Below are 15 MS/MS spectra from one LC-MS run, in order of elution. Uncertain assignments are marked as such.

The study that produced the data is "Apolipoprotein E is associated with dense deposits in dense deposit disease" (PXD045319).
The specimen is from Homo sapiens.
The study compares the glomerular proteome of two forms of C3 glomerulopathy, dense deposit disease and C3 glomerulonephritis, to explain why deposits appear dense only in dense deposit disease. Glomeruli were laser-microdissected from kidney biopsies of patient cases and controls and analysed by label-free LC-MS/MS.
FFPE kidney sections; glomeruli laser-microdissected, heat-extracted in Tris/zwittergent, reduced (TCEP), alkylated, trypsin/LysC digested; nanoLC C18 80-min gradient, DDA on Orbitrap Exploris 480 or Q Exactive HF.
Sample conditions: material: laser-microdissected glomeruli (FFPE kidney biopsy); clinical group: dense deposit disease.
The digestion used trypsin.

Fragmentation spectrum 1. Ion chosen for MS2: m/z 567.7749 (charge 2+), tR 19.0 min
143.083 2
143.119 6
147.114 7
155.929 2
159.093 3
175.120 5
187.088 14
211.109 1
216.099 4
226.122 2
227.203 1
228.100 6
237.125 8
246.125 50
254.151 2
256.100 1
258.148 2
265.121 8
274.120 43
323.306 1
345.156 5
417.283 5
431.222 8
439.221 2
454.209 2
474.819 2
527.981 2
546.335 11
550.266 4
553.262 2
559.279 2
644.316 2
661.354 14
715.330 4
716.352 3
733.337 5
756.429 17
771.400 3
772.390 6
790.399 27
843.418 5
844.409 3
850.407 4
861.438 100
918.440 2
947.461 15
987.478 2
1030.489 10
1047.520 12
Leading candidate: SWAEDEK[Methyl]QK, highly likely
Annotated peaks:
  147.114 y(1) +K
  417.283 y(3) +K[Methyl]Q
  546.335 y(4) +E
  661.354 y(5) +D
  790.399 y(6) +E
  861.438 y(7) +A
  431.222 y(7)++
  1047.520 y(8) +W
  274.120 b(2) +SW
  345.156 b(3) +A
  258.148 y(2)-NH3
  772.390 y(6)-H2O
  843.418 y(7)-H2O
  844.409 y(7)-NH3
  1030.489 y(8)-NH3
  246.125 a(2)
  159.093 imm. W

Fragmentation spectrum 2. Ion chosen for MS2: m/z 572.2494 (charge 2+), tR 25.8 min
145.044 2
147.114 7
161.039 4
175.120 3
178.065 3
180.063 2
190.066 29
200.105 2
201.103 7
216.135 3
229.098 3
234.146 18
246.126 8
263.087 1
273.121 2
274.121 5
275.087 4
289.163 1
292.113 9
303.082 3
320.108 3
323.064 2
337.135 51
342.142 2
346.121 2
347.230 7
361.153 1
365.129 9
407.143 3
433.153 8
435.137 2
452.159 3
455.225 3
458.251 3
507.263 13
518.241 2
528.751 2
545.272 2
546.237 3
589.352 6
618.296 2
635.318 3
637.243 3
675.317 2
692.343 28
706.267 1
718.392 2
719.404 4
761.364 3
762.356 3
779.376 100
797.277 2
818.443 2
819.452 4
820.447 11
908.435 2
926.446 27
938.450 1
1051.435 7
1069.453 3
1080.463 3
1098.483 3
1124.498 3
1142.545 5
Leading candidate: [Carbamidomethyl]-C[Carbamidomethyl]FSGQC[Carbamidomethyl]ISK, more likely than not
Annotated peaks:
  147.114 y(1) +K
  234.146 y(2) +S
  347.230 y(3) +I
  507.263 y(4) +C[Carbamidomethyl]
  635.318 y(5) +Q
  692.343 y(6) +G
  779.376 y(7) +S
  926.446 y(8) +F
  365.129 b(2) +[Carbamidomethyl]-C[Carbamidomethyl]F
  452.159 b(3) +S
  637.243 b(5) +GQ
  797.277 b(6) +C[Carbamidomethyl]
  216.135 y(2)-H2O
  618.296 y(5)-NH3
  675.317 y(6)-NH3
  761.364 y(7)-H2O
  762.356 y(7)-NH3
  908.435 y(8)-H2O
  190.066 a(1)
  337.135 a(2)
  246.126 int C[Carbamidomethyl]I-CO
  273.121 int SGQ
  274.121 int C[Carbamidomethyl]I
  346.121 int GQC[Carbamidomethyl]
  361.153 int C[Carbamidomethyl]IS
  433.153 int SGQC[Carbamidomethyl]

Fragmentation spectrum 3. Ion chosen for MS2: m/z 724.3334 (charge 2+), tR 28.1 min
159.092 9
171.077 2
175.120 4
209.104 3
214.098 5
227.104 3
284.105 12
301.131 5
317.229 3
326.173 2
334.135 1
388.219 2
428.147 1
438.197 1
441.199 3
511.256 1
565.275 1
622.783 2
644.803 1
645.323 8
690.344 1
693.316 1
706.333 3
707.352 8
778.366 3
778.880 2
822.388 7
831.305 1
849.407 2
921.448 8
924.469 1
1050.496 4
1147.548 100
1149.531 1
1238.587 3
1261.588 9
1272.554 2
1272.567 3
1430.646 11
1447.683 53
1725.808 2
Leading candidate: WNPEVDC[Carbamidomethyl]TEK[Methyl]R, highly likely
Annotated peaks:
  175.120 y(1) +R
  317.229 y(2) +K[Methyl]
  707.352 y(5) +C[Carbamidomethyl]TE
  822.388 y(6) +D
  921.448 y(7) +V
  1050.496 y(8) +E
  1147.548 y(9) +P
  1261.588 y(10) +N
  301.131 b(2) +WN
  565.275 y(9)-H2O++
  622.783 y(10)-NH3++
  284.105 b(2)-NH3
  227.104 int PE
  326.173 int PEV
  441.199 int PEVD
  159.092 imm. W

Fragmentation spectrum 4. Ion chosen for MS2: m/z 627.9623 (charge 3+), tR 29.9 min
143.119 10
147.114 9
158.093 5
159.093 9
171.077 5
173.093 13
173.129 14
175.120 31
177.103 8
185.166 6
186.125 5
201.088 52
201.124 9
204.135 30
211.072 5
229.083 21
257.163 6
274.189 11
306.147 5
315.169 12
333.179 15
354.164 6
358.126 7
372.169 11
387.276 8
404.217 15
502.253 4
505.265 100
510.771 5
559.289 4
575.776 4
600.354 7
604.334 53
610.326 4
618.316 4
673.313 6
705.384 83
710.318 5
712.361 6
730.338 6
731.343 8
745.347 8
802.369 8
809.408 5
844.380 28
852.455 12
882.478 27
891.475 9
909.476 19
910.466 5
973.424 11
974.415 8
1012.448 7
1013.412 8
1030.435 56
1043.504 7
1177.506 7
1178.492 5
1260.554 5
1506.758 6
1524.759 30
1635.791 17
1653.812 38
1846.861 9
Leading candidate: [Delta:H(2)C(2)]-SEETKENEGFTVTAEGK, more likely than not
Annotated peaks:
  147.114 y(1) +K
  204.135 y(2) +G
  333.179 y(3) +E
  404.217 y(4) +A
  505.265 y(5) +T
  604.334 y(6) +V
  705.384 y(7) +T
  852.455 y(8) +F
  909.476 y(9) +G
  730.338 b(6)
  844.380 b(7) +N
  973.424 b(8) +E
  1030.435 b(9) +G
  1177.506 b(10) +F
  186.125 y(2)-H2O
  315.169 y(3)-H2O
  891.475 y(9)-H2O
  1013.412 b(9)-NH3
  1260.554 b(11)-H2O
  173.093 int TA
  173.129 int TV-CO
  201.088 int AE
  201.124 int TV
  306.147 int GFT

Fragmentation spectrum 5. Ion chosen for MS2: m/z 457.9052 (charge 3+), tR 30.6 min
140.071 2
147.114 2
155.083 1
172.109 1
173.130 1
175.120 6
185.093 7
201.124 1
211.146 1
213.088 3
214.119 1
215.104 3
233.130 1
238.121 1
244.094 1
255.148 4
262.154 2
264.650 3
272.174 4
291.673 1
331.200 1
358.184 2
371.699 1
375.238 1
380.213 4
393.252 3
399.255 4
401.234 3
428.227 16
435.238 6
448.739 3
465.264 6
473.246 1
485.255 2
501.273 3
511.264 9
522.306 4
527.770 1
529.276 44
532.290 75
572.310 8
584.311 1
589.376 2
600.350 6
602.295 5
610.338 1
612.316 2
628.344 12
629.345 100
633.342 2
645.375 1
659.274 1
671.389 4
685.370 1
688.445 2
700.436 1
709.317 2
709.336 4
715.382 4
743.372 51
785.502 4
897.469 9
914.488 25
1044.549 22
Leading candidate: [Carbamidomethyl]-RVDTVDPPYPR, more likely than not
Annotated peaks:
  175.120 y(1) +R
  272.174 y(2) +P
  435.238 y(3) +Y
  532.290 y(4) +P
  629.345 y(5) +P
  428.227 b(3) +[Carbamidomethyl]-RVD
  529.276 b(4) +T
  628.344 b(5) +V
  743.372 b(6) +D
  255.148 y(2)-NH3
  612.316 y(5)-NH3
  511.264 b(4)-H2O
  610.338 b(5)-H2O
  600.350 a(5)
  715.382 a(6)
  173.130 int TV-CO
  185.093 int DP-CO
  201.124 int TV
  213.088 int DP
  215.104 int VD

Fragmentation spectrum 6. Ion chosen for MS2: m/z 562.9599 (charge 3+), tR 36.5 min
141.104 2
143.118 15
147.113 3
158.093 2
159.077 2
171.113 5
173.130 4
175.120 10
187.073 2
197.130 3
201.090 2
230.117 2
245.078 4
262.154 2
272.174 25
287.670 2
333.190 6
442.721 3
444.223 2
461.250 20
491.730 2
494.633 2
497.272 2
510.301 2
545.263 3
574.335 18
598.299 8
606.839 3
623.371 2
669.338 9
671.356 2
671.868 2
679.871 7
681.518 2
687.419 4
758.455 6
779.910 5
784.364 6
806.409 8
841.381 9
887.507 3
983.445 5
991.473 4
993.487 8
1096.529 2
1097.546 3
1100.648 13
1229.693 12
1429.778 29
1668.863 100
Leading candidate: QEAEEAK[Methyl]EALLQASR, more likely than not
Annotated peaks:
  175.120 y(1) +R
  262.154 y(2) +S
  333.190 y(3) +A
  461.250 y(4) +Q
  574.335 y(5) +L
  287.670 y(5)++
  687.419 y(6) +L
  758.455 y(7) +A
  887.507 y(8) +E
  1100.648 y(10) +AK[Methyl]
  1229.693 y(11) +E
  679.871 y(12)++ +E
  1429.778 y(13) +A
  779.910 y(14)++ +E
  158.093 y(1)-NH3
  444.223 y(4)-NH3
  606.839 y(11)-NH3++
  671.356 y(12)-NH3++
  983.445 b(9)-NH3
  491.730 b(9)-H2O++
  1096.529 b(10)-NH3
  669.338 b(12)-NH3++
  230.117 a(2)
  159.077 int AS
  201.090 int EA

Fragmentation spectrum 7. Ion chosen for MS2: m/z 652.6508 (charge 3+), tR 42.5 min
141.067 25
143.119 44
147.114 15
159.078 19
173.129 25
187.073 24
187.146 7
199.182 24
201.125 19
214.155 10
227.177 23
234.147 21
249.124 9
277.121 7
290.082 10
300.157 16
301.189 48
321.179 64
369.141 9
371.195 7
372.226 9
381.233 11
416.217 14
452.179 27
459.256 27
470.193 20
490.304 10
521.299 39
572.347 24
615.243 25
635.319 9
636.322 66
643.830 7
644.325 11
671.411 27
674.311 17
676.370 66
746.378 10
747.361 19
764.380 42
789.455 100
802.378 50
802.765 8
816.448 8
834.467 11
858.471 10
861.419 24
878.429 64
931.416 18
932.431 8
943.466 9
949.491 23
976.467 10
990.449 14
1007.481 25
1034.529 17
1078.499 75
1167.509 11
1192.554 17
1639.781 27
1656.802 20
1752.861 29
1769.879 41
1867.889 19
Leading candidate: ADLAK[Methyl]YIC[Carbamidomethyl]ENQDSISSK, highly likely
Annotated peaks:
  147.114 y(1) +K
  234.147 y(2) +S
  321.179 y(3) +S
  521.299 y(5) +SI
  636.322 y(6) +D
  764.380 y(7) +Q
  878.429 y(8) +N
  1007.481 y(9) +E
  1167.509 y(10) +C[Carbamidomethyl]
  1656.802 y(14)
  1769.879 y(15) +L
  187.073 b(2) +AD
  300.157 b(3) +L
  371.195 b(4) +A
  676.370 b(6) +K[Methyl]Y
  789.455 b(7) +I
  949.491 b(8) +C[Carbamidomethyl]
  746.378 y(7)-H2O
  747.361 y(7)-NH3
  990.449 y(9)-NH3
  1639.781 y(14)-NH3
  1752.861 y(15)-NH3
  1867.889 y(16)-NH3
  159.078 a(2)
  173.129 int SI-CO
  201.125 int SI
  214.155 int AK[Methyl]
  290.082 int C[Carbamidomethyl]E
  490.304 int LAK[Methyl]Y

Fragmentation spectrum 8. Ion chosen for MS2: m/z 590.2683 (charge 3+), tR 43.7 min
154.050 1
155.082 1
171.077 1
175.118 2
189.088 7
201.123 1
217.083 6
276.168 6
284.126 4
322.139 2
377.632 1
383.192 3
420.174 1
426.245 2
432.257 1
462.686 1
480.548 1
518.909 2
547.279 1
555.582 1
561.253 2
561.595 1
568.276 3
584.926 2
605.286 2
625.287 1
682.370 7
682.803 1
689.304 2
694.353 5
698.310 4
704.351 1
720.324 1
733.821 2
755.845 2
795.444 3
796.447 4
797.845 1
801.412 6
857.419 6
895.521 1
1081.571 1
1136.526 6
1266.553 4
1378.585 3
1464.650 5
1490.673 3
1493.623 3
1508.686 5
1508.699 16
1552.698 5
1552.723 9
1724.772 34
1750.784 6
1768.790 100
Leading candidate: SELEEQLTPVAEETR plus a calcium ion in place of two protons (+37.947 Da), site not determined, about even
Annotated peaks:
  175.118 y(1) +R
  276.168 y(2) +T
  605.286 y(5) +AEE
  704.351 y(6) +V
  801.412 y(7) +P
  720.324 y(12)++
  480.548 y(12)+++
  1552.723 y(13) +L
  217.083 b(2) +SE
  1493.623 b(13)
  189.088 a(2)
  1768.790 precursor

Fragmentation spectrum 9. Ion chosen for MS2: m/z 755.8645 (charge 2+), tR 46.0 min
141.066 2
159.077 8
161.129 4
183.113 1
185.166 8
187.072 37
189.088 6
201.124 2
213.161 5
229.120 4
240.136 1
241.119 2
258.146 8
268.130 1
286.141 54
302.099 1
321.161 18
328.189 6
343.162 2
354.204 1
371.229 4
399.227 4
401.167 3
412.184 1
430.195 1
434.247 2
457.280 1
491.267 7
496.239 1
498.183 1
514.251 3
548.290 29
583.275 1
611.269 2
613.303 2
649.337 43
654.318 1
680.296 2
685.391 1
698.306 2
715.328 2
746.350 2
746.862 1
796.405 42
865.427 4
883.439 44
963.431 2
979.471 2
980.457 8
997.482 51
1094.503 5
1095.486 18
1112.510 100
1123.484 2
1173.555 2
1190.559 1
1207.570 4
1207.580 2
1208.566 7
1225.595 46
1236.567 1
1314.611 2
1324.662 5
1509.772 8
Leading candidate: GEVLDNSFTGGIC[Propionamide]K, more likely than not
Annotated peaks:
  321.161 y(2) +C[Propionamide]K
  434.247 y(3) +I
  491.267 y(4) +G
  548.290 y(5) +G
  649.337 y(6) +T
  796.405 y(7) +F
  883.439 y(8) +S
  997.482 y(9) +N
  1112.510 y(10) +D
  1225.595 y(11) +L
  613.303 y(11)++
  1324.662 y(12) +V
  187.072 b(2) +GE
  286.141 b(3) +V
  399.227 b(4) +L
  514.251 b(5) +D
  715.328 b(7) +NS
  865.427 y(8)-H2O
  979.471 y(9)-H2O
  980.457 y(9)-NH3
  1094.503 y(10)-H2O
  1095.486 y(10)-NH3
  1207.580 y(11)-H2O
  1208.566 y(11)-NH3
  654.318 y(12)-NH3++
  268.130 b(3)-H2O
  496.239 b(5)-H2O
  611.269 b(6)-NH3
  698.306 b(7)-NH3
  1173.555 b(12)-NH3
  159.077 a(2)
  258.146 a(3)
  371.229 a(4)
  746.862 precursor-H2O++
  185.166 int VL-CO
  201.124 int EV-CO
  213.161 int VL
  229.120 int EV
  328.189 int VLD
  343.162 int LDN
  430.195 int LDNS

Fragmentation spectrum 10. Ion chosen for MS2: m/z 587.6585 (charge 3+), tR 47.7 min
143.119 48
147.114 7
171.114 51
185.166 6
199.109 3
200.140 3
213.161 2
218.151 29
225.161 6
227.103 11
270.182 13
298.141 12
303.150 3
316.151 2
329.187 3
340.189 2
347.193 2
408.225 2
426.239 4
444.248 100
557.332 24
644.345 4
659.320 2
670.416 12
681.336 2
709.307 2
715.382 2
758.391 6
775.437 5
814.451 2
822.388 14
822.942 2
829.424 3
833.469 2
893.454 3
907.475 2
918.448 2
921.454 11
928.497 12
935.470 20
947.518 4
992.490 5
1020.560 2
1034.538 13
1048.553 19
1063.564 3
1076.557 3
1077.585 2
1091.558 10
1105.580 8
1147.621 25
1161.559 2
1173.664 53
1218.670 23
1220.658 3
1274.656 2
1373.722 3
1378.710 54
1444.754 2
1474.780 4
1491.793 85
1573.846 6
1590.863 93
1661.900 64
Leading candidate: VAVLC[Carbamidomethyl]K[Methyl]ENYLLPEAK, highly likely
Annotated peaks:
  147.114 y(1) +K
  218.151 y(2) +A
  347.193 y(3) +E
  444.248 y(4) +P
  557.332 y(5) +L
  670.416 y(6) +L
  947.518 y(8) +NY
  1218.670 y(10) +K[Methyl]E
  1378.710 y(11) +C[Carbamidomethyl]
  1491.793 y(12) +L
  1590.863 y(13) +V
  1661.900 y(14) +A
  171.114 b(2) +VA
  270.182 b(3) +V
  814.451 b(7)
  928.497 b(8) +N
  1091.558 b(9) +Y
  200.140 y(2)-H2O
  329.187 y(3)-H2O
  426.239 y(4)-H2O
  1474.780 y(12)-NH3
  1573.846 y(13)-NH3
  822.942 y(14)-NH3++
  143.119 a(2)
  1063.564 a(9)
  185.166 int VL-CO
  199.109 int PE-CO
  213.161 int VL
  227.103 int PE
  298.141 int PEA
  303.150 int C[Carbamidomethyl]K[Methyl]
  340.189 int LPE

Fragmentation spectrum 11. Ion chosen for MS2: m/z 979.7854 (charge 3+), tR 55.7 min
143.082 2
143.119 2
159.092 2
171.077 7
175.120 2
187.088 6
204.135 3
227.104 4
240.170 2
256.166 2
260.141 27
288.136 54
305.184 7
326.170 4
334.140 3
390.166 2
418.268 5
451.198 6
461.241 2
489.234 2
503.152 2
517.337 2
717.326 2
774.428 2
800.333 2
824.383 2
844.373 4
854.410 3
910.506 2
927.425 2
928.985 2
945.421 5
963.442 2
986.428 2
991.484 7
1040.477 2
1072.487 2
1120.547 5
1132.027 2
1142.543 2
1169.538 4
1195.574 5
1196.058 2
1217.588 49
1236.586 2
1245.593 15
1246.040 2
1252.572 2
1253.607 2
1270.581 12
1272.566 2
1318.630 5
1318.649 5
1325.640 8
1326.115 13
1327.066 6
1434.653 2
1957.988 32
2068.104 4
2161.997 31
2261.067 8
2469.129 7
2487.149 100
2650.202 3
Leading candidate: TWYPEVPKC[Carbamidomethyl]EWE[Methyl]TPEGC[Carbamidomethyl]EQVLTGK, about even / TWYPEVPK[Methyl]C[Carbamidomethyl]EWETPEGC[Carbamidomethyl]EQVLTGK, less likely / TWYPEVPKC[Carbamidomethyl]E[Methyl]WETPEGC[Carbamidomethyl]EQVLTGK, less likely
Positional isomers that this scan does not fully resolve.
Annotated peaks (first sequence):
  204.135 y(2) +GK
  305.184 y(3) +T
  418.268 y(4) +L
  517.337 y(5) +V
  774.428 y(7) +EQ
  991.484 y(9) +GC[Carbamidomethyl]
  1120.547 y(10) +E
  1217.588 y(11) +P
  1318.630 y(12) +T
  824.383 y(14)++ +WE[Methyl]
  2161.997 y(18)
  2261.067 y(19) +V
  1195.574 y(20)++ +E
  2487.149 y(21) +P
  2650.202 y(22) +Y
  288.136 b(2) +TW
  451.198 b(3) +Y
  1072.487 y(18)-H2O++
  2469.129 y(21)-H2O
  1272.566 b(10)-H2O
  260.141 a(2)
  227.104 int PE
  326.170 int PEV
  390.166 int YPE
  489.234 int YPEV
  844.373 int PKC[Carbamidomethyl]EWE[Methyl]
  159.092 imm. W

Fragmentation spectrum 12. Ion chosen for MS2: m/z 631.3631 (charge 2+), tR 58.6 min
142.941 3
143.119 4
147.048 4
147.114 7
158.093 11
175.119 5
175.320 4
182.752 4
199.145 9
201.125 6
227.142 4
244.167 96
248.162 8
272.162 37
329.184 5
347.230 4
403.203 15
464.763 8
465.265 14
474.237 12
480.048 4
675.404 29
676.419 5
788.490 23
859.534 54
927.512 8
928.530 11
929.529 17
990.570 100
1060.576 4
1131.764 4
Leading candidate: [Carbamidomethyl]-TLMALGSLAVTK, more likely than not
Annotated peaks:
  147.114 y(1) +K
  248.162 y(2) +T
  347.230 y(3) +V
  675.404 y(7)
  788.490 y(8) +L
  859.534 y(9) +A
  990.570 y(10) +M
  272.162 b(2) +[Carbamidomethyl]-TL
  403.203 b(3) +M
  474.237 b(4) +A
  244.167 a(2)
  201.125 int SL
  329.184 int ALGS

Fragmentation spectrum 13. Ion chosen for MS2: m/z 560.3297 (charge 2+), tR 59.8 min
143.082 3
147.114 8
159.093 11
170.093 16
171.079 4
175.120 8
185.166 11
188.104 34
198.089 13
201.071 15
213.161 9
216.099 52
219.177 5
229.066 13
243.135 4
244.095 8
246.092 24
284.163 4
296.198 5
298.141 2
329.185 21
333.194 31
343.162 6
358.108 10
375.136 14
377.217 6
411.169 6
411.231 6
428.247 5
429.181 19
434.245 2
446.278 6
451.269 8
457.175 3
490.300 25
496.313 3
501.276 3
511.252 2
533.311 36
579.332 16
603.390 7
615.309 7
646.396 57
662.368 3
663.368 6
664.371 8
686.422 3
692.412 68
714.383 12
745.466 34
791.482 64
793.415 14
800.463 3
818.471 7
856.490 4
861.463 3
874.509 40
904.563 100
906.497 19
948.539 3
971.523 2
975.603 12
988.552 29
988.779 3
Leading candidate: [Carbamidomethyl]-SALVLQYLR, more likely than not
Annotated peaks:
  175.120 y(1) +R
  451.269 y(3) +YL
  579.332 y(4) +Q
  692.412 y(5) +L
  791.482 y(6) +V
  904.563 y(7) +L
  975.603 y(8) +A
  216.099 b(2) +[Carbamidomethyl]-SA
  329.185 b(3) +L
  434.245 y(3)-NH3
  198.089 b(2)-H2O
  188.104 a(2)
  185.166 int LV-CO
  213.161 int LV

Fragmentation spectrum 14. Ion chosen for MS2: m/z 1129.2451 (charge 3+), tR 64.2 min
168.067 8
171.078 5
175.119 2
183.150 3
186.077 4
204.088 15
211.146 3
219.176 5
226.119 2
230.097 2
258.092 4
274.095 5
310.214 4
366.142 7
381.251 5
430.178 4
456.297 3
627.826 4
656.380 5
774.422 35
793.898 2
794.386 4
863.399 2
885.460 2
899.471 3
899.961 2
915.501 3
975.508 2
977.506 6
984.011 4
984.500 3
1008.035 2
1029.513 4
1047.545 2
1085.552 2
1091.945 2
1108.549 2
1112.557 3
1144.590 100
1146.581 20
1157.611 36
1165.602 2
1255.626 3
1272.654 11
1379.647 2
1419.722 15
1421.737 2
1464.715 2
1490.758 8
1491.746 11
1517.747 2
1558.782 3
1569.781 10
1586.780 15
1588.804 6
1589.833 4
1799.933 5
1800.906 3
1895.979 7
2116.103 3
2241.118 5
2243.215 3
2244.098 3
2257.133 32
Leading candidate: SVLRPSQFGGQPC[Carbamidomethyl]TAPLVAFQPC[Carbamidomethyl]IPSK[Acetyl]LC[Carbamidomethyl]K, less likely / SVLRPSQFGGQPC[Carbamidomethyl]TAPLVAFQPC[Carbamidomethyl]IPSKLC[Carbamidomethyl]K[Acetyl], less likely
Positional isomers that this scan does not fully resolve.
Annotated peaks (first sequence):
  774.422 y(6)
  1047.545 y(8) +C[Carbamidomethyl]I
  1144.590 y(9) +P
  1272.654 y(10) +Q
  1419.722 y(11) +F
  1490.758 y(12) +A
  1589.833 y(13) +V
  1799.933 y(15) +PL
  456.297 b(4)
  915.501 b(8)
  1157.611 b(11) +GGQ
  627.826 b(12)++ +P
  1586.780 b(15) +C[Carbamidomethyl]TA
  793.898 b(15)++
  1895.979 b(18) +PLV
  984.011 b(19)++ +A
  1029.513 y(8)-H2O
  1255.626 y(10)-NH3
  977.506 y(17)-H2O++
  975.508 b(19)-NH3++
  1112.557 b(21)-H2O++
  1558.782 a(15)
  183.150 int PL-CO
  211.146 int PL
  226.119 int QP
  230.097 int PC[Carbamidomethyl]-CO
  258.092 int PC[Carbamidomethyl]
  310.214 int PLV
  381.251 int APLV
  430.178 int PC[Carbamidomethyl]TA
  656.380 int PLVAFQ

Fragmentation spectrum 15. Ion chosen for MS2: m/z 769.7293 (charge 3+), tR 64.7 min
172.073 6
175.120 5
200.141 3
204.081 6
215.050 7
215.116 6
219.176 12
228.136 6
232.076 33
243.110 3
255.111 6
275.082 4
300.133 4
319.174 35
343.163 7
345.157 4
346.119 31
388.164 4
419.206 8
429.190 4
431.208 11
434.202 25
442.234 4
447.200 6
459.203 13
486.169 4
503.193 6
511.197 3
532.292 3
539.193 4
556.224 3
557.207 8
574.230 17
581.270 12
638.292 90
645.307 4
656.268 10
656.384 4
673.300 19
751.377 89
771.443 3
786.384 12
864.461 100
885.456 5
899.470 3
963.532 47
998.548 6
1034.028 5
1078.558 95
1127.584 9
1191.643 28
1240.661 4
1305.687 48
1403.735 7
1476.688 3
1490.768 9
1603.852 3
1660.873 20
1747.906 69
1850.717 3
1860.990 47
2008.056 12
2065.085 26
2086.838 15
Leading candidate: GGGAGFISGLSYLELDNPAGNK[Methyl]R, more likely than not
Annotated peaks:
  175.120 y(1) +R
  656.384 y(6)
  885.456 y(8) +DN
  998.548 y(9) +L
  1127.584 y(10) +E
  1240.661 y(11) +L
  1403.735 y(12) +Y
  1490.768 y(13) +S
  1603.852 y(14) +L
  1660.873 y(15) +G
  1747.906 y(16) +S
  1860.990 y(17) +I
  2008.056 y(18) +F
  2065.085 y(19) +G
  172.073 b(3) +GGG
  243.110 b(4) +A
  300.133 b(5) +G
  447.200 b(6) +F
  429.190 b(6)-H2O
  215.116 a(4)
  419.206 a(6)
  343.163 int LDN